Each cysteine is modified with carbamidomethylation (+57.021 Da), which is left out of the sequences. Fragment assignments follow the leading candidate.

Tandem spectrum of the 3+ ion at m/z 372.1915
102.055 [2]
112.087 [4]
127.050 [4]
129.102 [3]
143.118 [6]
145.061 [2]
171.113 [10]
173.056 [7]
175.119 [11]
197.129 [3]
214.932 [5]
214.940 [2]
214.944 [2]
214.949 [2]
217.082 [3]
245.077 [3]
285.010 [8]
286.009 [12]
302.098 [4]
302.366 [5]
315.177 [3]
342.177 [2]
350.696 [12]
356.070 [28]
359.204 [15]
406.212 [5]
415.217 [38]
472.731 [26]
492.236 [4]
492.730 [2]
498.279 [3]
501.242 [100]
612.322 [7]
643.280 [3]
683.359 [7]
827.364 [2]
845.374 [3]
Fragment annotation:
- 175.119: y1+
- 359.204: y3+
- 315.177: y5++
- 350.696: y6++
- 415.217: y7++
- 472.731: y8++
- 501.242: y9++
- 171.113: b2+
- 342.177: y3-NH3+
- 498.279: y4-NH3+
- 612.322: y5-NH3+
- 683.359: y6-NH3+
- 406.212: y7-H2O++
- 492.236: y9-H2O++
- 492.730: y9-NH3++
- 143.118: a2+
- 145.061: int GD-CO
- 173.056: int GD
- 217.082: int DE-CO
- 245.077: int DE
- 302.098: int GDE
- 102.055: imm(E)
- 112.087: imm(R-NH3)
Top hit: LGDEANRPSR
Match probability: 0.99
Lower-ranked matches: none
PTMs: none
Formula: C44H75N17O17
Monoisotopic mass: 1113.5527 Da
Precursor error: -0.0 ppm
Residues whose order the peaks leave open: N6-R7, P8-S9

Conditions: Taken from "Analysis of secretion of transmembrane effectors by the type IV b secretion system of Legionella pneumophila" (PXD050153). Sample organism: Legionella pneumophila. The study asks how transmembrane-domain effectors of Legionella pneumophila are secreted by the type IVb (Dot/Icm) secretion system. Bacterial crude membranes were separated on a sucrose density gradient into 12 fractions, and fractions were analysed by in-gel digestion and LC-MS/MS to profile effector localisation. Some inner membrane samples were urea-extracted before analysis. Enzymatic digestion was performed using trypsin. MS instrument: Q Exactive | fragmentation: HCD.